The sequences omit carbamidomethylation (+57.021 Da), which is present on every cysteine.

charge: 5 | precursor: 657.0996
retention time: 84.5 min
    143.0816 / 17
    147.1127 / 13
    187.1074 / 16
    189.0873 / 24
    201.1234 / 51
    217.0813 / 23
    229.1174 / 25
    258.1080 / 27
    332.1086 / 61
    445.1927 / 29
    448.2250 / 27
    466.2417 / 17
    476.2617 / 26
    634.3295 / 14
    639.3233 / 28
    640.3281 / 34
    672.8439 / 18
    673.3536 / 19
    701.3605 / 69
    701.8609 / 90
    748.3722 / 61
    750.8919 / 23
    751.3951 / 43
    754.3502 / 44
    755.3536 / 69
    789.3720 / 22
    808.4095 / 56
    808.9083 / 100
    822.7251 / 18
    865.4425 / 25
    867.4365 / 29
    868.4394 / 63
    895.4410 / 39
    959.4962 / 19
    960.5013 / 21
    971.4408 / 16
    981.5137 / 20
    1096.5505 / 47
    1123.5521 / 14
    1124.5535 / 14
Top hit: AADLDSDQTATREEFTAFLHPEEFEHM[+15.9949]K, 60%
Measured neutral mass: 3280.462 Da
Annotated peaks:
ion	m/z
b2	143.0816
y1	147.1127
b3	258.1080
y20³⁺	822.7251
Likely also present: SEDLLDYGPFR, 2+, precursor 656.31. Ions: b2 217.0813, b3 332.1086, b4 445.1927, y4 476.2617, y5 639.3233, y6 754.3502, y7 867.4365

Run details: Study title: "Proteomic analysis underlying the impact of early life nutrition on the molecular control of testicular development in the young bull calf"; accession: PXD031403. Derived from Bos taurus. Sample conditions: material: testes parenchyma. The peptides come from proteins digested with trypsin. Instrument: Q Exactive; fragmentation: HCD.